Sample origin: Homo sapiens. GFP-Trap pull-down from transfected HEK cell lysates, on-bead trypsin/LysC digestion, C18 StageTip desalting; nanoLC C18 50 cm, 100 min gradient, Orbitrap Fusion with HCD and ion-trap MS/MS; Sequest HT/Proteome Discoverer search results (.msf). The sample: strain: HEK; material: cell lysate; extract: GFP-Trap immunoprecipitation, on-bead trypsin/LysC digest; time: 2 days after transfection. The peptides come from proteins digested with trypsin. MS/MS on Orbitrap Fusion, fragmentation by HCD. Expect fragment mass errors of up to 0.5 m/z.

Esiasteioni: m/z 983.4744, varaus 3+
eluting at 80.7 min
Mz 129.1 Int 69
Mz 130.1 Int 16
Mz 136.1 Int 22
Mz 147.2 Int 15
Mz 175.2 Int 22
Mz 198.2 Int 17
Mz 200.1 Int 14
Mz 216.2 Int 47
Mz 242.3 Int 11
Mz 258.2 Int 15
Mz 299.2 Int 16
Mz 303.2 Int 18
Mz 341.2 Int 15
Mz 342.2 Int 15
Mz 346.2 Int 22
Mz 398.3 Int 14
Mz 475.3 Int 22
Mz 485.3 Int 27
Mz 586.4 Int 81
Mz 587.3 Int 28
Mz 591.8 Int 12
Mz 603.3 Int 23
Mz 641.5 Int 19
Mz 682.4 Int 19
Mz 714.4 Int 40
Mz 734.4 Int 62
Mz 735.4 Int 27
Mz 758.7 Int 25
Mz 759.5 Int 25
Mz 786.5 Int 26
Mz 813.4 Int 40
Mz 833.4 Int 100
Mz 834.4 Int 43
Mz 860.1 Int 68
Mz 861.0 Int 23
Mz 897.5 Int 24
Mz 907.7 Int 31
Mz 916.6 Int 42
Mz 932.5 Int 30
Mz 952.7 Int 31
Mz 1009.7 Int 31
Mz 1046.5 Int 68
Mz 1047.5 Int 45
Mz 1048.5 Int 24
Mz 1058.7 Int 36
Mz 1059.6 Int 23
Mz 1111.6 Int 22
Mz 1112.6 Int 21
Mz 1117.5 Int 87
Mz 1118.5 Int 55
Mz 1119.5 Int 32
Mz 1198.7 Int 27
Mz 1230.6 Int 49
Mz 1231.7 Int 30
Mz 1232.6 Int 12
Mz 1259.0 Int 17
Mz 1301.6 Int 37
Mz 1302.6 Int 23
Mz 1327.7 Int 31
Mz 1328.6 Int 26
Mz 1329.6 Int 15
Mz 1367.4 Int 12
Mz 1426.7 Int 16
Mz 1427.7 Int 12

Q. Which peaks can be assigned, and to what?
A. 147.2 -> y1; 346.2 -> y3; 475.3 -> y4; 603.3 -> y5; 734.4 -> y6; 833.4 -> y7; 932.5 -> y8; 1046.5 -> y9; 1117.5 -> y10; 1230.6 -> y11; 1301.6 -> y12; 1367.4 -> y24++; 216.2 -> b2; 897.5 -> b8; 758.7 -> b13++; 860.1 -> b15++; 916.6 -> b16++; 1058.7 -> b19++; 129.1 -> y1-H2O; 258.2 -> y2-NH3; 735.4 -> y6 13C; 834.4 -> y7 13C; 1047.5 -> y9 13C; 1118.5 -> y10 13C; 1231.7 -> y11 13C; 1302.6 -> y12 13C

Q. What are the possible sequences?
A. SKPDKDLLMEEDDMALANVVMQEAQK - 99%

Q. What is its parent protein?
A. Condensin-2 complex subunit D3 (NCAPD3, P42695), residues 1161 to 1186.

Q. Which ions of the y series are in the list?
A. y1, y3, y4, y5, y6, y7, y8, y9, y10, y11, y12 and y24.